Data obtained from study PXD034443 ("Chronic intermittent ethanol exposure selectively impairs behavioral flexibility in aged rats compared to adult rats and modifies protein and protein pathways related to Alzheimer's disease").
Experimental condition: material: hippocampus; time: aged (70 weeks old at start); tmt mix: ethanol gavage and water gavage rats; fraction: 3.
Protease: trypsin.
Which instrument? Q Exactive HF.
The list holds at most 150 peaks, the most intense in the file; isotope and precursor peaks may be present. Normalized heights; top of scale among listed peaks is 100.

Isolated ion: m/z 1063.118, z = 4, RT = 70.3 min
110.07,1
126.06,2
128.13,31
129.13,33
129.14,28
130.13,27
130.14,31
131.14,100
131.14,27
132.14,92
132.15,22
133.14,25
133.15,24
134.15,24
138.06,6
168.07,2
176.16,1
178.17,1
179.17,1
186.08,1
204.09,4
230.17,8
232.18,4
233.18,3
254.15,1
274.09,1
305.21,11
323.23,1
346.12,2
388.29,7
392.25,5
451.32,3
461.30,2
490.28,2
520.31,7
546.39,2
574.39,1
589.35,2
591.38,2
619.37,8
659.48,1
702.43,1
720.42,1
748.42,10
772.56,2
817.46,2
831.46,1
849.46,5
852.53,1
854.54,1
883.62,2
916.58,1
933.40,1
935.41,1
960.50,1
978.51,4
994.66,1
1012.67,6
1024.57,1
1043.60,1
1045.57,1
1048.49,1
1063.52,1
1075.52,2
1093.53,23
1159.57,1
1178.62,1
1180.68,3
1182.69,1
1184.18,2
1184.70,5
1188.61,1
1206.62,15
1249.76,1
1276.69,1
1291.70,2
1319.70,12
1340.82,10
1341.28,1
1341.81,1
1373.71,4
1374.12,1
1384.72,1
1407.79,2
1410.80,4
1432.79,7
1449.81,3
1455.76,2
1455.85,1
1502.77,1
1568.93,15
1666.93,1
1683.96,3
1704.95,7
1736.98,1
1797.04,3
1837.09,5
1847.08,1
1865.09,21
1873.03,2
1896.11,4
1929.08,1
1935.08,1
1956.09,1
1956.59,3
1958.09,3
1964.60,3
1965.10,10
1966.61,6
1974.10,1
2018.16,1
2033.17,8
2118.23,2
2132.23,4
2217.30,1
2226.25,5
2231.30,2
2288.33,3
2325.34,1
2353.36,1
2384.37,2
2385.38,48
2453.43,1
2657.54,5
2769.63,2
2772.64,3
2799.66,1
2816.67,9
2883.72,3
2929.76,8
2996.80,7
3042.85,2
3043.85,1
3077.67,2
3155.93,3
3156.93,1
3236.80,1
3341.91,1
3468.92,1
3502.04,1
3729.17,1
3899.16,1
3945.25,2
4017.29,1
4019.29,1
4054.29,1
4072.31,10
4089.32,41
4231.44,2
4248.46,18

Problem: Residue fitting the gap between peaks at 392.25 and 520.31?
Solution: The residue mass of glutamine (Q) is 128.06, which matches the gap of 128.06.

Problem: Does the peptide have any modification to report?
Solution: Yes, namely a TMTpro tag on the N-terminus, a TMTpro tag on K11, a TMTpro tag on K26 and a TMTpro tag on K27.

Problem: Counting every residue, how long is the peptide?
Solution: Length: 27 residues.

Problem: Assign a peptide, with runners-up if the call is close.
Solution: (+304.21)-SQVETEDLILK(+304.21)PGVVHVIDIDRGDEK(+304.21)K(+304.21)
Certainty: very high, 99%

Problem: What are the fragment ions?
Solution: imm H (110.07), reporter (128.13), reporter (129.13), reporter (129.14), reporter (130.13), reporter (130.14), reporter (131.14), reporter (131.14), reporter (132.14), reporter (132.15), reporter (133.14), reporter (133.15), reporter (134.15), internal PGV (254.15), cleaved tag (305.21), internal TED (346.12), b1 (392.25), y1 (451.32), internal PGVVH (490.28), b2 (520.31), internal LK(+304.21) (546.39), internal PGVVHV (589.35), a3 (591.38), b3 (619.37), internal ILK(+304.21) (659.48), a4 (720.42), b4 (748.42), internal LILK(+304.21) (772.56), b5-H2O (831.46), b5 (849.46), y2 (883.62), b6-H2O (960.50), b6 (978.51), y3-H2O (994.66), y3 (1012.67), b7-H2O (1075.52), b7 (1093.53), a8 (1178.62), y16-H2O²⁺ (1184.18), y16-H2O²⁺ 13C (1184.70), b8-H2O (1188.61), b8 (1206.62), a9 (1291.70), b9 (1319.70), y6 (1340.82), b19²⁺ (1341.28), b10 (1432.79), y7 (1455.85), y8 (1568.93), y9-NH3 (1666.93), y9 (1683.96), y10 (1797.04), a11 (1837.09), b11-H2O (1847.08), b11 (1865.09), y11 (1896.11), y12 (2033.17), b14 (2118.23), y13 (2132.23), b15 (2217.30), y14 (2231.30), y15 (2288.33), y16 (2385.38), b17 (2453.43), y17-H2O (2799.66), y23 (3502.04)

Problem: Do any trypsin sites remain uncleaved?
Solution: The missed-cleavage count is 2, with no cut after R22 and K26.